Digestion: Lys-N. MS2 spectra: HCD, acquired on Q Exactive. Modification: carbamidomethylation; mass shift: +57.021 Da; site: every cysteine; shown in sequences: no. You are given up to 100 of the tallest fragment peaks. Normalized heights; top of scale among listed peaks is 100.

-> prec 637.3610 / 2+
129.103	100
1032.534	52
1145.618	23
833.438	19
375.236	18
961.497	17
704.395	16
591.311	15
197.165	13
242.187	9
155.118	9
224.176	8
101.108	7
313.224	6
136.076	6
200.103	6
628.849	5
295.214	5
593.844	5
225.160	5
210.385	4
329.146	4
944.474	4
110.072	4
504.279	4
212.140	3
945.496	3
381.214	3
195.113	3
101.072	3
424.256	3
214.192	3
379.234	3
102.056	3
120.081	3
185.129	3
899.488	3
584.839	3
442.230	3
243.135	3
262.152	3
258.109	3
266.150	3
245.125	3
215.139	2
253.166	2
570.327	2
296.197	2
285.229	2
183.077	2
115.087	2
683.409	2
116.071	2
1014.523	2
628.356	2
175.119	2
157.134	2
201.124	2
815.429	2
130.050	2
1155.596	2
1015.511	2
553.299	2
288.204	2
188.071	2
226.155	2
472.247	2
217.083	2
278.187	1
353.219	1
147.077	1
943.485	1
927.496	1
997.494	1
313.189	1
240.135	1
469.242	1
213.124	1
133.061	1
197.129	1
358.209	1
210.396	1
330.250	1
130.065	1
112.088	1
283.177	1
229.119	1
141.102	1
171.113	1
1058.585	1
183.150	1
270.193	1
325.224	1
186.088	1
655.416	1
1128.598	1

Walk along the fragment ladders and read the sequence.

Precursor (2+) at m/z 637.3610: neutral mass 1272.707 Da.

Series: y; read from: C-terminus; start: water plus a proton (19.018):
y2 262.152: +243.134 = a gap that may be D + K, or R + S (this step gives no order)
y3 375.236: +113.084 = L/I
y4 504.279: +129.043 = E
y5 591.311: +87.032 = S
y6 704.395: +113.084 = L/I
y7 833.438: +129.043 = E
y8 961.497: +128.059 = Q
y9 1032.534: +71.037 = A
y10 1145.618: +113.084 = L/I
Delta mass, final y ion to intact peptide (MH+): 128.10 = K

b ions: N-terminus first, starting mass one proton (1.007):
b2 242.187: +241.180 = a gap that may be K + L/I (this step gives no order)
b3 313.224: +71.037 = A
b5 570.327: +257.103 = a gap that may be A + W, or C(+57.02) + P, or E + Q (this step gives no order)
b6 683.409: +113.082 = L/I
b8 899.488: +216.079 = a gap that may be D + T, or E + S (this step gives no order)
Final b -> MH+ less water: 356.22 = an unassigned stretch

Together the steps give KLAQELSEL(243.134 Da), with each open stretch written as its mass. Read L as L or I.

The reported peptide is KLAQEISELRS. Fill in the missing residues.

243.134 Da is RS, whose residues add up to 243.133.
Total: 1272.704 Da calculated, 1272.707 Da from the precursor.

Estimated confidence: 0.99
Peak identities: 101.072 is imm(Q), 101.108 is a1, 102.056 is imm(E), 112.088 is imm(R-NH3), 157.134 is LA-CO internal, 185.129 is LA internal, 200.103 is AQ internal, 201.124 is IS internal, 214.192 is a2, 215.139 is EI-CO internal, 217.083 is SE internal, 224.176 is b2-H2O, 225.160 is b2-NH3, 242.187 is b2, 243.135 is EI internal, 245.125 is y2-NH3, 258.109 is QE internal, 262.152 is y2, 270.193 is LR internal, 285.229 is a3, 295.214 is b3-H2O, 296.197 is b3-NH3, 313.189 is LAQ internal, 313.224 is b3, 329.146 is AQE internal, 358.209 is y3-NH3, 375.236 is y3, 424.256 is b4-NH3, 442.230 is LAQE internal, 472.247 is y8-H2O²⁺, 504.279 is y4, 553.299 is b5-NH3, 570.327 is b5, 584.839 is b10²⁺, 591.311 is y5, 628.356 is precursor-H2O²⁺, 628.849 is precursor-NH3²⁺, 655.416 is a6, 683.409 is b6, 704.395 is y6, 815.429 is y7-H2O, 833.438 is y7, 899.488 is b8, 943.485 is y8-H2O, 944.474 is y8-NH3, 961.497 is y8, 1014.523 is y9-H2O, 1015.511 is y9-NH3, 1032.534 is y9, 1128.598 is y10-NH3, 1145.618 is y10